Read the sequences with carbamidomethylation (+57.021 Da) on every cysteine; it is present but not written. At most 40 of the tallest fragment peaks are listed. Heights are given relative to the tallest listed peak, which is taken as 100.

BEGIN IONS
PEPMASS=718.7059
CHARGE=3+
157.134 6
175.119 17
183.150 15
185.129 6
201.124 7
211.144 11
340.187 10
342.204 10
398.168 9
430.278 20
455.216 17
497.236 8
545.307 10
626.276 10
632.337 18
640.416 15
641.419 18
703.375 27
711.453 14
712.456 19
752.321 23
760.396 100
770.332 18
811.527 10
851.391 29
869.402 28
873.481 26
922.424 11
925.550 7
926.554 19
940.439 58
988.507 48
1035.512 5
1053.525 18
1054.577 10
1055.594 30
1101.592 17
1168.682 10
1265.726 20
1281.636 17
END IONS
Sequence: PQGDVEGSVALLDLGASDAALR
Assignment confidence: secure, 99%
Mass error: -0.3 ppm; Explained intensity: 70%; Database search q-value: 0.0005; Taxon: Streptomyces rimosus
Annotation: 175.12 = y1 | 430.28 = y4 | 545.31 = y5 | 632.34 = y6 | 703.38 = y7 | 760.40 = y8 | 873.48 = y9 | 988.51 = y10 | 1101.59 = y11 | 398.17 = b4 | 497.24 = b5 | 626.28 = b6 | 770.33 = b8 | 869.40 = b9 | 940.44 = b10 | 1053.53 = b11 | 1281.64 = b13 | 752.32 = b8-H2O | 851.39 = b9-H2O | 922.42 = b10-H2O | 1035.51 = b11-H2O | 157.13 = int AL-CO | 185.13 = int AL | 342.20 = int LLD

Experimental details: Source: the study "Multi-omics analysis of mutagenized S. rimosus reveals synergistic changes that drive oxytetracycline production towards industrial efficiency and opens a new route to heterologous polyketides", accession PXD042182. The sample comes from Streptomyces rimosus subsp. rimosus. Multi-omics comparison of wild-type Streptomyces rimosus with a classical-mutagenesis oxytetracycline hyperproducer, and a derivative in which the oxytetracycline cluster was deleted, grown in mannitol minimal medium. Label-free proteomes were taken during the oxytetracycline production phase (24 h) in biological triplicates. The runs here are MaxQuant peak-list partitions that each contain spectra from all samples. Sample conditions: material: cells. The protein sample was treated with trypsin for digestion. Spectra from Q Exactive HF. Processing: isotope clusters collapsed and converted to charge 1; other peaks left as measured.